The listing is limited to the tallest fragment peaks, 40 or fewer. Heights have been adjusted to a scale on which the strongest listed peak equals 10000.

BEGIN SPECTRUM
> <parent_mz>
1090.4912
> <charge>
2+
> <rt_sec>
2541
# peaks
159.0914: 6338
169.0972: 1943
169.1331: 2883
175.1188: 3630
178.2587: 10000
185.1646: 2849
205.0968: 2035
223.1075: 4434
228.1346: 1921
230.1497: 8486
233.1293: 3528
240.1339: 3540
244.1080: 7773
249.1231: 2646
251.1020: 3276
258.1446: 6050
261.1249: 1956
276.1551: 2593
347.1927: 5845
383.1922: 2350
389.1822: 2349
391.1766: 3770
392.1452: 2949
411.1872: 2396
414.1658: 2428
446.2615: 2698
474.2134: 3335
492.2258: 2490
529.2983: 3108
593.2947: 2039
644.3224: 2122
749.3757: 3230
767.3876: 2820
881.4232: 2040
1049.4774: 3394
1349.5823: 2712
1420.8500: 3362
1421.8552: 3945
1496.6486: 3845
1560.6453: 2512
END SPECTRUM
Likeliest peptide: WGFTKFNADEFEDM(ox)VAEK
Certainty: 0.99
Also possible: nothing close
Modified residues: oxidation on M14
Chemical formula: C99H138N22O32S
Calculated mass: 2178.9568 Da
Precursor error: +5.1 ppm
Explained intensity: 60%
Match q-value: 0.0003
Protein: Large ribosomal subunit protein uL16 (RPL10, P27635)
Location: 171-188
Protein's organism: Homo sapiens
Fragment ions:
* 276.1551 = y2
* 347.1927 = y3
* 446.2615 = y4
* 593.2947 = y5
* 1560.6453 = y13
* 244.1080 = b2
* 391.1766 = b3
* 492.2258 = b4
* 767.3876 = b6
* 881.4232 = b7
* 258.1446 = y2-H2O
* 529.2983 = y5-CH4SO
* 644.3224 = y6-CH4SO
* 1349.5823 = y12-CH4SO
* 1496.6486 = y13-CH4SO
* 474.2134 = b4-H2O
* 749.3757 = b6-H2O
* 1049.4774 = b9-H2O
* 205.0968 = int. GF
* 230.1497 = int. TK
* 249.1231 = int. FT
* 392.1452 = int. DEF
* 159.0914 = imm. W

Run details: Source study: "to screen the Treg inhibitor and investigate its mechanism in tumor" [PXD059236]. The sample is from Homo sapiens. Sample details: strain: HEK293T expressing RUNX1-Clu-Myc; genotype: overexpression of RUNX1-Clu-Myc; treatment: MG132 then Lanatoside C; dose: MG132 5 µM; time: MG132 1 h, then Lanatoside C 6 h. The enzyme used for digestion was trypsin. Which instrument and fragmentation? Orbitrap Fusion Lumos and HCD.